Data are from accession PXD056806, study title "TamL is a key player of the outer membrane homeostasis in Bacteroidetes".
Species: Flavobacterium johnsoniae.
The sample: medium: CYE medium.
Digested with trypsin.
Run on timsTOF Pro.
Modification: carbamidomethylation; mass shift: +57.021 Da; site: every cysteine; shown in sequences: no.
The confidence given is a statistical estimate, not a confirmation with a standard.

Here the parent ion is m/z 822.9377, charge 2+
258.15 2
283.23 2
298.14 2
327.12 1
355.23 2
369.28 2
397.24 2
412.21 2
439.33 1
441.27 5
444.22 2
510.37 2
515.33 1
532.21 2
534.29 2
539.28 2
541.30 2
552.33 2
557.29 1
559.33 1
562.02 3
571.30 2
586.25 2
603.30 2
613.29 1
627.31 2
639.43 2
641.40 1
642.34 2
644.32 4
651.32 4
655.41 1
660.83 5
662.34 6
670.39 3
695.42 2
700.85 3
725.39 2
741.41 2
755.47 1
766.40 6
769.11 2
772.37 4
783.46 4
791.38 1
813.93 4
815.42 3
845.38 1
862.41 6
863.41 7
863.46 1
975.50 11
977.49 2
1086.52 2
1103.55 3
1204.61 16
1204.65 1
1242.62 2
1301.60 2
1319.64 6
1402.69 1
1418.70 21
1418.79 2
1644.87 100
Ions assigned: y5 at 662.34; y6 at 791.38; y7 at 862.41; y8 at 975.50; y9 at 1103.55; y10 at 1204.61; y11 at 1319.64; y12 at 1418.70; y13^2+ at 766.40; b4 at 441.27; b6 at 670.39; b7 at 783.46; y2-H2O at 258.15; y5-H2O at 644.32; y7-NH3 at 845.38; y9-NH3 at 1086.52; y11-H2O at 1301.60; y11-H2O^2+ at 651.32; y12-H2O^2+ at 700.85; a7 at 755.47; p-H2O^2+ at 813.93; p at 1644.87
Possible sequences:
1) ILVDTQLAEEEKEK [99%]
Molecular formula: C71H121N17O27 | Calculated monoisotopic mass: 1643.8618 Da | Mass error: -0.6 ppm | Intensity explained: 71% | Measured neutral mass: 1643.861 Da